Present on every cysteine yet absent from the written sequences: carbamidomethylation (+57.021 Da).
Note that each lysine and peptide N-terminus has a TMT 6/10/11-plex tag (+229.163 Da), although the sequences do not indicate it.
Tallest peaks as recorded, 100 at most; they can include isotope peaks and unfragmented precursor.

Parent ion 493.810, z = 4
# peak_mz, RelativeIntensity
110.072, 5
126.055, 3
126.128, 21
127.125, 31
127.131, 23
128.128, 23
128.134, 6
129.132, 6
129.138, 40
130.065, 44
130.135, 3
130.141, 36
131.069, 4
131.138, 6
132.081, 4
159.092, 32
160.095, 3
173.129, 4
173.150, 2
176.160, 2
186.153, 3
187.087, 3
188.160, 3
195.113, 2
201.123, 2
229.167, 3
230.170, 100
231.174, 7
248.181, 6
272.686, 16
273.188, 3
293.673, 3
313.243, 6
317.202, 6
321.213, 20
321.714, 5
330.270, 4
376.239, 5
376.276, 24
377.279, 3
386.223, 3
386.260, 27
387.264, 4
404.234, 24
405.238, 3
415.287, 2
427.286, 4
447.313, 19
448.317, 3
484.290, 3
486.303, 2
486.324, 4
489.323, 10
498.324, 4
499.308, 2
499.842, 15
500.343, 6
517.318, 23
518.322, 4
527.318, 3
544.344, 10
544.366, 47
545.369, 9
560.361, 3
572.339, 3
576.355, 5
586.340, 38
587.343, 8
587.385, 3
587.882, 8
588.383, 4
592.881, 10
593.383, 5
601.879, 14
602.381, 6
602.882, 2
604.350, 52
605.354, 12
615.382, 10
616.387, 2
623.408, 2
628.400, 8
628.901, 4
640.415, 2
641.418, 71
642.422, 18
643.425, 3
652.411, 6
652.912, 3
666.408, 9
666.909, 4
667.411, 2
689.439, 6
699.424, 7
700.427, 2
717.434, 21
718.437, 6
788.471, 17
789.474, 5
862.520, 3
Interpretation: SSISLAWKPPAK
Confidence: 0.99
Next best: none in contention
Formula: C84[13C]12H157N18[15N]3O22
Calculated mass: 1971.2126 Da
Bonds covered: 11 of 11
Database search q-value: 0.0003
From protein: Titin (Ttn, A2ASS6)
Residues: 17508-17519
Neutral mass: 1971.211 Da
Residues whose order the peaks leave open: none
Marked peaks: 230.170 (intact tag); 641.418 (y4); 604.350 (b4); 544.366 (y3); 129.138 (reporter); 586.340 (b4-18); 130.141 (reporter); 159.092 (imm W); 127.125 (reporter); 404.234 (b2); 376.276 (y1); 127.131 (reporter); 517.318 (b3); 128.128 (reporter); 126.128 (reporter); 717.434 (b5); 321.213 (y4(2+)); 447.313 (y2); 642.422 (y4 isotope); 788.471 (b6); 272.686 (y3(2+)); 499.842 (y5(2+)); 605.354 (b4 isotope); 544.344 (int. WK); 592.881 (y6(2+)); 615.382 (int. AWK); 489.323 (a3); 545.369 (y3 isotope); 666.408 (b8(2+)); 628.400 (y7(2+)); 587.343 (b4-18 isotope); 231.174 (intact tag isotope); 699.424 (b5-18); 689.439 (a5); 317.202 (b1); 131.138 (reporter); 718.437 (b5 isotope); 128.134 (reporter); 500.343 (y5(2+) isotope); 129.132 (reporter); 321.714 (y4(2+) isotope); 789.474 (b6 isotope); 576.355 (a4); 593.383 (y6(2+) isotope); 376.239 (a2); 666.909 (b8(2+) isotope); 628.901 (y7(2+) isotope); 518.322 (b3 isotope); 173.129 (int. SI-28); 386.223 (b2-18); 405.238 (b2 isotope); 130.135 (reporter); 273.188 (y3(2+) isotope); 643.425 (y4 2nd isotope); 377.279 (y1 isotope); 160.095 (imm W isotope); 448.317 (y2 isotope); 499.308 (b3-18); 667.411 (b8(2+) 2nd isotope); 616.387 (int. AWK isotope); 195.113 (int. PP); 201.123 (int. SI); 623.408 (y4-18); 700.427 (b5-18 isotope)

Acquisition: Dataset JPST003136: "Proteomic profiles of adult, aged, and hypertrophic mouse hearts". Sample origin: Mus musculus. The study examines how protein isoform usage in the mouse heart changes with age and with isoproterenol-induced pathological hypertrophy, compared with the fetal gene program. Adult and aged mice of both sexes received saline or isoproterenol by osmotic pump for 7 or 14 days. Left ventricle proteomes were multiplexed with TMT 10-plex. The protease here was trypsin. For these measurements the instrument was Q Exactive and fragmentation was done by HCD.